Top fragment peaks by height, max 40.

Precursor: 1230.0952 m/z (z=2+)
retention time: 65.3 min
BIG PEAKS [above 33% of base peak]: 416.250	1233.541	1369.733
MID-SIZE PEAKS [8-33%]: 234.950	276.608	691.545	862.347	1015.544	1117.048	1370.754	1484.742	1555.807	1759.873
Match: LDPTC(cam)LGM(ox)ADPASVGNVETVPATK (probable)
Modified residues: carbamidomethylation on C5 and oxidation on M8; Monoisotopic mass: 2458.1720 Da; Bond coverage: 6 of 23; Protein: G protein-regulated inducer of neurite outgrowth 1 (GPRIN1, Q7Z2K8); Protein positions: 345-368; Precursor neutral mass: 2458.176 Da; Order not fixed by the main ion series: L1-L6, G7-M8, P11-V14, G15-V20, P21-K24
Labelled peaks:
ion	m/z
y4	416.250
y14	1369.733
y10	1015.544
y15	1484.742
y18	1759.873
y16	1555.807

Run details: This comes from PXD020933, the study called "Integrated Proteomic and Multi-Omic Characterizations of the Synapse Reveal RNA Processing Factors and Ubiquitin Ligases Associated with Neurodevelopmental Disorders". Species in the dataset: Homo sapiens and Mus musculus. Recorded for this sample: material: fetal cortex; time: third trimester; extract: postsynaptic density fraction. Protease used: trypsin. MS instrument: Q Exactive | fragmentation: HCD.